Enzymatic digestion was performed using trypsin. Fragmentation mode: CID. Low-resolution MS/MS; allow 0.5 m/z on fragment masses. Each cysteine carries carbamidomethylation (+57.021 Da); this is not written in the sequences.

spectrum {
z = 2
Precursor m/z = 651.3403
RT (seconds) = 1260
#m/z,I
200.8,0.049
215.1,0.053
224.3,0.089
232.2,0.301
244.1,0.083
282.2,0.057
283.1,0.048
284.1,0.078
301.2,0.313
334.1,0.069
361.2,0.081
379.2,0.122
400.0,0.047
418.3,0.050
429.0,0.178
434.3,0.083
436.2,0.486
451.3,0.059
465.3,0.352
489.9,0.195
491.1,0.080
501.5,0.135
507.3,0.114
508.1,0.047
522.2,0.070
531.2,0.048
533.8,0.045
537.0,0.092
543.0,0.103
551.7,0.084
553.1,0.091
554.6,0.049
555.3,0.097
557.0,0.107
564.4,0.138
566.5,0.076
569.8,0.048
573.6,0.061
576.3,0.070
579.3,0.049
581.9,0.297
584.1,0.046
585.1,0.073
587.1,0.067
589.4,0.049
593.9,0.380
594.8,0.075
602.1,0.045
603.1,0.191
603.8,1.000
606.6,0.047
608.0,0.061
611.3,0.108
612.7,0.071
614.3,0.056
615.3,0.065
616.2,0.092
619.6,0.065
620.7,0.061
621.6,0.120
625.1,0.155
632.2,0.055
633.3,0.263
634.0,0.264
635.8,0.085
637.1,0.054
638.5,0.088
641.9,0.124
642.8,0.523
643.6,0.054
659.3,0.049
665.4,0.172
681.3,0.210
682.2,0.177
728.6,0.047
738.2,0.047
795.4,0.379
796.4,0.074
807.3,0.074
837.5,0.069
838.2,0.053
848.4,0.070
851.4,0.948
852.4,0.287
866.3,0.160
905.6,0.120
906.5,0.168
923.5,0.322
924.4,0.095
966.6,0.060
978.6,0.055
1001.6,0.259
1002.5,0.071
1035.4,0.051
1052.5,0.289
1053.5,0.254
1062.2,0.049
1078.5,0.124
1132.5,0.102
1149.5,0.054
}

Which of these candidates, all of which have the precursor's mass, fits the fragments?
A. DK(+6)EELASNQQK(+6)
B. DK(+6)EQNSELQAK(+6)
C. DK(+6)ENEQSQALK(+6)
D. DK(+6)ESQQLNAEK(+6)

Choose B, DK(+6)EQNSELQAK(+6).

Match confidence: 0.99
Explained peaks: 232.2 b2-H2O | 334.1 y3-H2O | 361.2 b3-H2O | 379.2 b3 | 465.3 y4 | 507.3 b4 | 576.3 y5-H2O | 593.9 y10++ | 681.3 y6 | 795.4 y7 | 796.4 y7 13C | 923.5 y8 | 924.4 y8 13C | 1035.4 y9-NH3 | 1052.5 y9 | 1078.5 b9 | 1132.5 b10-NH3 | 1149.5 b10